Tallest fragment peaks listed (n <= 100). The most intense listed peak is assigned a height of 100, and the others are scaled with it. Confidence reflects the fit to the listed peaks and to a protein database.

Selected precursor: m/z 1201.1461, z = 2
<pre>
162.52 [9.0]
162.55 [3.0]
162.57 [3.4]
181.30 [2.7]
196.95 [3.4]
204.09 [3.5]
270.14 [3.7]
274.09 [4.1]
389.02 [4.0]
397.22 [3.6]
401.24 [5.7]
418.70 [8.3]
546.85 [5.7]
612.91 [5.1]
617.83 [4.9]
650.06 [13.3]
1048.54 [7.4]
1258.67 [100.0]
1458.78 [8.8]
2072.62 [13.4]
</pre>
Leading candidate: SSLLLDTVNSIPLSIQTDATQGK
How sure: 0.60
Observed mass: 2400.278 Da
Ions assigned: 1258.67 y12, 1458.78 y14, 1048.54 y10, 401.24 b4, 270.14 b3-H2O

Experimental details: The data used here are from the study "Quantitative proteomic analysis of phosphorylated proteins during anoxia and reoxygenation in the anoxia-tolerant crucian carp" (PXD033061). Origin (species): Carassius carassius. Peptides were generated by digestion with trypsin. These spectra were measured on Q Exactive.